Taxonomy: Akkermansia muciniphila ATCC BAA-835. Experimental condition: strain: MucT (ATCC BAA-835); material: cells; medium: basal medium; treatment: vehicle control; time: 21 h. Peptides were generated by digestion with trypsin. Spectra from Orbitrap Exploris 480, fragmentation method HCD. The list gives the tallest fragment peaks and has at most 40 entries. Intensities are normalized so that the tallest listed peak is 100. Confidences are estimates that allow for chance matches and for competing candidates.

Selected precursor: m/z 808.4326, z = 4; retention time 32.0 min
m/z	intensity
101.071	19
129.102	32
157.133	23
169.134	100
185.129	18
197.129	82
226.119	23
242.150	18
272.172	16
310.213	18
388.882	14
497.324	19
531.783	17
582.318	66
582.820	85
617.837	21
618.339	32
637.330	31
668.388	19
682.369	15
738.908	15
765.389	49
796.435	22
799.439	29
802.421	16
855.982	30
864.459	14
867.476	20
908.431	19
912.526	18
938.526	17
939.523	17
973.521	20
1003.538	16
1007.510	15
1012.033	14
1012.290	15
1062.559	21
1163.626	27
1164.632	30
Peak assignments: {"101.071": "imm. Q", "242.150": "b3", "531.783": "y9++", "637.330": "y5", "765.389": "y6", "799.439": "b15++", "855.982": "b16++", "864.459": "y7", "912.526": "b17++", "1062.559": "y9"}
Peptide call: VAAPTIKNGRPTDIYILSSNGPTVQFVESR (90%)
Formula: C143H232N40O45
Monoisotopic mass: 3229.7095 Da
Mass error: -2.5 ppm
From protein: Tetratricopeptide repeat protein (Amuc_0543, B2UP11)
Organism: Akkermansia muciniphila
Neutral mass: 3229.701 Da
Residues the ladder does not order: V1-A3, P4-Y15, S18-G21, P22-T23, F26-R30